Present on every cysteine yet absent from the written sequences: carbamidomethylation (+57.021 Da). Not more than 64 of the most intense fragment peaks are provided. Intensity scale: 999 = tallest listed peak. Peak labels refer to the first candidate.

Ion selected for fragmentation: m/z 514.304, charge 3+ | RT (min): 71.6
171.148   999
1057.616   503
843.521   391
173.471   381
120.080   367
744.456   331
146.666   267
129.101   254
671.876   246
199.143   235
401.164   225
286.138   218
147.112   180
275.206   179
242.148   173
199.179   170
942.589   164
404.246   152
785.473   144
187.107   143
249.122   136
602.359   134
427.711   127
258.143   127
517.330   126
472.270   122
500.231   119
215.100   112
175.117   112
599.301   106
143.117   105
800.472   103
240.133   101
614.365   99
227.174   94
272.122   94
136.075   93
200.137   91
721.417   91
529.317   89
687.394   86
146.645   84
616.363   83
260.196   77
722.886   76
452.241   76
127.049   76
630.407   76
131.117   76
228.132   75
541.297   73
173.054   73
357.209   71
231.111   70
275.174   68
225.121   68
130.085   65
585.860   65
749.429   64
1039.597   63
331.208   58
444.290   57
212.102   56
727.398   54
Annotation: 147.112 = y1 +K, 275.206 = y2 +K, 404.246 = y3 +E, 517.330 = y4 +I, 630.407 = y5 +I, 744.456 = y6 +N, 843.521 = y7 +V, 942.589 = y8 +V, 1057.616 = y9 +D, 529.317 = y9^2, 585.860 = y10^2 +I, 614.365 = y11^2 +G, 671.876 = y12^2 +D, 721.417 = y13^2 +V, 199.143 = b2 +VV, 599.301 = b6, 129.101 = y1-H2O, 130.085 = y1-NH3, 1039.597 = y9-H2O, 171.148 = a2, 173.054 = int DG, 187.107 = int VD-CO, 199.179 = int II-CO, 200.137 = int NI-CO, 215.100 = int VD, 227.174 = int II, 228.132 = int NI, 240.133 = int EK-H2O, 258.143 = int EK, 272.122 = int VDG, 286.138 = int DGI, 401.164 = int DGID
Proposed sequence: VVDGIDVVNIIEKK (99%)
Molecular formula: C69H121N17O22
Explained intensity: 62%
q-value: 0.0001
Protein match: peptidylprolyl isomerase (ROHU_036535, A0A498N9I9)
Residues: 928-941
Precursor neutral mass: 1539.890 Da

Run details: Taxonomy: Labeo rohita. The sample: material: intestine tissue; treatment: vehicle (PBS injection); time: 48 hours post infection. The protease here was trypsin. Spectra from Orbitrap Fusion, fragmentation method HCD.